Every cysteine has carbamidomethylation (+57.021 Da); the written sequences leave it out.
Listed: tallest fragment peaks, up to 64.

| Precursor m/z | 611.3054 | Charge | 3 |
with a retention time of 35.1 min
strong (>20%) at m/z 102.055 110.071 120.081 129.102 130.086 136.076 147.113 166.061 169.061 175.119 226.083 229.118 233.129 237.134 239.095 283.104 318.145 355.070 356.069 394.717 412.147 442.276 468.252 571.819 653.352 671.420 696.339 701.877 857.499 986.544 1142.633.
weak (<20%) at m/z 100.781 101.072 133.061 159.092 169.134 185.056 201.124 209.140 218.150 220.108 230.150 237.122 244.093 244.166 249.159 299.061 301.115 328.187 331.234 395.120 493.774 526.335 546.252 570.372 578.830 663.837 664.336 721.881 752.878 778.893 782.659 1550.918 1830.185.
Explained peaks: 701.877 [y(12)++]; 283.104 [b(3)-H2O]; 136.076 [immonium Y]; 442.276 [y(4)]; 571.819 [y(10)++]; 986.544 [y(8)]; 671.420 [y(6)]; 857.499 [y(7)]; 102.055 [a(1)]; 653.352 [y(11)++]; 175.119 [y(1)]; 1142.633 [y(10)]; 318.145 [int(PYG)]; 169.061 [b(2)-H2O]; 412.147 [b(4)-H2O]; 493.774 [y(8)++]; 159.092 [immonium W]; 301.115 [b(3)]; 570.372 [y(5)]; 546.252 [int(PYGVE)]
Match: EGNEPYGVEWTKPVAR [99%]
Mods: none; Formula: C82H122N22O26; Calculated monoisotopic mass: 1830.8901 Da; Protein match: Phthiodiolone/phenolphthiodiolone dimycocerosates ketoreductase (Rv2951c, P9WIB7); Position in protein: 131-146; Stretches of unproven order: E1-N3, G7-V8, P13-A15

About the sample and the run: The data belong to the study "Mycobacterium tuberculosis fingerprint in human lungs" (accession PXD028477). Species listed for the study: Homo sapiens and Mycobacterium tuberculosis H37Rv. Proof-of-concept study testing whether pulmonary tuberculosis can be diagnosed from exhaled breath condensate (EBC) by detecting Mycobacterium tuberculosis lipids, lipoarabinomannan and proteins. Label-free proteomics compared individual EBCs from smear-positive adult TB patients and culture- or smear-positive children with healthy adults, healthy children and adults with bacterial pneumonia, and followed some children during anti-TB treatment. Conditions of this sample: material: exhaled breath condensate; extract: total protein, trypsin digest. Proteins were digested with trypsin. Instrument of acquisition: Q Exactive HF-X.